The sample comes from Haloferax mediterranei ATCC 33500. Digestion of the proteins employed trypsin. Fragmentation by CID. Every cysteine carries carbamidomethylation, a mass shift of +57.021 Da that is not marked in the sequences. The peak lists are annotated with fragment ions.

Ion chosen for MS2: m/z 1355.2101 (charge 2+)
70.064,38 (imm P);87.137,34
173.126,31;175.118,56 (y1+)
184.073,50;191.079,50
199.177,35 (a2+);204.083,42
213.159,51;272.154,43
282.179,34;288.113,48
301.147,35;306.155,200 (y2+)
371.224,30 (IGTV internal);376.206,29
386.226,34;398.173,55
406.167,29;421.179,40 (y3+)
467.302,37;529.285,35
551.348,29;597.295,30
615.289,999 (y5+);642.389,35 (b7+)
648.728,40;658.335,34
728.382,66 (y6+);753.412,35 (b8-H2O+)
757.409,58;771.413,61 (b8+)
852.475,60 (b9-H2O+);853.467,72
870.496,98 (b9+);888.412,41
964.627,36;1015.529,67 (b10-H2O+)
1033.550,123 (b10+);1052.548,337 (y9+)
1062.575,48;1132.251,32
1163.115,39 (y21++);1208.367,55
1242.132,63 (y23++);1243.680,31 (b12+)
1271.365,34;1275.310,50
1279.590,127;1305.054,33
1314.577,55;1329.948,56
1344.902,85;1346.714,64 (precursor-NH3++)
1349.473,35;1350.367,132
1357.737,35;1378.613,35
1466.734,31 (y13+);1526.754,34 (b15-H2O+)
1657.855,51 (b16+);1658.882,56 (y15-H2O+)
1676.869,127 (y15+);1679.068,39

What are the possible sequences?
LIGTVTGEVYPIEDGIPNLLPPDMR, near certain

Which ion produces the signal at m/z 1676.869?
That peak, m/z 1676.869, is y15+: the last 15 residues (PIEDGIPNLLPPDMR), charge 1+.

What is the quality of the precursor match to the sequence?
The theoretical value, m/z 1355.2120, yields a relative error of -1.4 ppm.

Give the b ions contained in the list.
b7, b8, b9, b10, b12 and b16.

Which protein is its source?
Trm112 family protein (HFX_1139, I3R3P5), residues 35 to 59 (other genes whose proteins hold it: 1).